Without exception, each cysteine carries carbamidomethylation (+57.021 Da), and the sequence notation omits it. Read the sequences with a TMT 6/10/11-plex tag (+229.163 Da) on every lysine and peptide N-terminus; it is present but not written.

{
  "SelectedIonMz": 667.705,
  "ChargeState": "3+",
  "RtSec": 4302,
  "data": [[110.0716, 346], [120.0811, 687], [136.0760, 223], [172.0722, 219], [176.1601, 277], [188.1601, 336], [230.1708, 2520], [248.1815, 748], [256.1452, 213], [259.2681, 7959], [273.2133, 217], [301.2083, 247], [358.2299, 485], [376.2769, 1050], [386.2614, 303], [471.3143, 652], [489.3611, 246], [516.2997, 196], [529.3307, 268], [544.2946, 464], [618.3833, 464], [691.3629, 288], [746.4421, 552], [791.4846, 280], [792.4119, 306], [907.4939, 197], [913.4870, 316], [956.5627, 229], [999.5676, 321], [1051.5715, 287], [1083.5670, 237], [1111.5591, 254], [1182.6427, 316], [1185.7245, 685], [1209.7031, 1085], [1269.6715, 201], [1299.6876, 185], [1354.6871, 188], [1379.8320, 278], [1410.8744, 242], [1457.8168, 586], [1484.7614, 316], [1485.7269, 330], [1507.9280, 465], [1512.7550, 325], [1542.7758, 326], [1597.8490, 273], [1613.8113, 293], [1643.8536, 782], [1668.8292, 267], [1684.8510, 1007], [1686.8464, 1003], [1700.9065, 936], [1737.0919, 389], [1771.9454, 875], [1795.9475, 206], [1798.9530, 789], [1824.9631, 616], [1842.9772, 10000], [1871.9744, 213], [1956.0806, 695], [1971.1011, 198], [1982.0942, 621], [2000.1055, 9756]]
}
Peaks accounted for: -
Possible identities: not identified

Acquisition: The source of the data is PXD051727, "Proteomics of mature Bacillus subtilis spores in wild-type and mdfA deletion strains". This one is from Bacillus subtilis PY79. Conditions of this sample: strain: PY79; material: mature spores; extract: high pH reversed-phase peptide fraction; fraction: 6. Digestion: trypsin. The instrument was Orbitrap Fusion.